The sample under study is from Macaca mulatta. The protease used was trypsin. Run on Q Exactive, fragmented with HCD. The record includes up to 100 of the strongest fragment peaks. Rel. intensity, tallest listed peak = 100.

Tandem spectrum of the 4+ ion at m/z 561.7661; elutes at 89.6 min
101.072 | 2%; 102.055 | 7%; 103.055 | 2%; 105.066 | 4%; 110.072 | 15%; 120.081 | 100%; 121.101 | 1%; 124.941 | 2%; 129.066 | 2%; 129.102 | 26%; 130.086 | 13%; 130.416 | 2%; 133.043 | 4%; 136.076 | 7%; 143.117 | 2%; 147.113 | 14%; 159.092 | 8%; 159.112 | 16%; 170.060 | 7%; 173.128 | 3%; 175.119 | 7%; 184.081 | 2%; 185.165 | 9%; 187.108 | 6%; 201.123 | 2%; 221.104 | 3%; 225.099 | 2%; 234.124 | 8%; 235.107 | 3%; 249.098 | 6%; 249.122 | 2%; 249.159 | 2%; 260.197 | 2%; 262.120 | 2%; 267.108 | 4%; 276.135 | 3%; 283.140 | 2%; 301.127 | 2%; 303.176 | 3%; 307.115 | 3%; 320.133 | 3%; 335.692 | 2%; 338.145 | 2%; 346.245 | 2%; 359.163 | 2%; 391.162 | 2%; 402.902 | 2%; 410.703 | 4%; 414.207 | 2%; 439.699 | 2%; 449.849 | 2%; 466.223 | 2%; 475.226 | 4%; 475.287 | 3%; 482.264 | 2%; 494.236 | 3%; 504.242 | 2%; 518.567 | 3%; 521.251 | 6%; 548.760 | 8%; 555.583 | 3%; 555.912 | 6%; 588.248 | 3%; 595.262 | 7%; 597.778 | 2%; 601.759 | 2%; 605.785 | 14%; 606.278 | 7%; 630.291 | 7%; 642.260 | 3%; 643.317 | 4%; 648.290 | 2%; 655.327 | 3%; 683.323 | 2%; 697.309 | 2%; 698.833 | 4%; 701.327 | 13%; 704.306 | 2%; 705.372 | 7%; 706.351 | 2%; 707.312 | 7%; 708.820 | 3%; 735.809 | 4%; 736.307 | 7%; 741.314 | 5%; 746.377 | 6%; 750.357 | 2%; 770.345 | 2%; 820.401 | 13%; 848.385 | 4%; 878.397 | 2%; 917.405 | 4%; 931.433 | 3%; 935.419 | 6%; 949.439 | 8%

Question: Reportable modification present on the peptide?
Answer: No modifications to list.

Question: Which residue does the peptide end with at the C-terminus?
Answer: K = lysine.

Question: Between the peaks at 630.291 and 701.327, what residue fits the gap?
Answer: The gap amounts to 71.036; the matching residue is alanine (A) at residue mass 71.037.

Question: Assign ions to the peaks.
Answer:
mz,ion
147.11,y(1)
346.25,y(3)
475.29,y(4)
705.37,y(6)
820.40,y(7)
410.70,y(7)++
949.44,y(8)
475.23,y(8)++
548.76,y(9)++
605.79,y(10)++
655.33,y(11)++
698.83,y(12)++
466.22,y(12)+++
414.21,b(3)
630.29,b(5)
701.33,b(6)
848.39,b(7)
935.42,b(8)
770.35,b(13)++
129.10,y(1)-H2O
130.09,y(1)-NH3
931.43,y(8)-H2O
683.32,b(6)-H2O
917.41,b(8)-H2O
704.31,b(12)-NH3++
249.16,a(2)
159.11,int(SV-CO)
187.11,int(SV)
225.10,int(HS)
234.12,int(NF-CO)
235.11,int(FS)
262.12,int(NF)
301.13,int(YH)
391.16,int(NFE)
102.06,Imm-E
110.07,Imm-H
120.08,Imm-F
136.08,Imm-Y

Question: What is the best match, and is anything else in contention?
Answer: LYHSEAFSVNFEDTEEAKK
Confidence in the match: near certain

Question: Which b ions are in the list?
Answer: b3, b5, b6, b7, b8 and b13.

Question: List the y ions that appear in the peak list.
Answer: y1, y3, y4, y6, y7, y8, y9, y10, y11 and y12.

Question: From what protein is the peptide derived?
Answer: Alpha-1-antitrypsin (SERPINA1, F6U0C8), residues 201 to 219 (not unique: other genes encoding it, 1).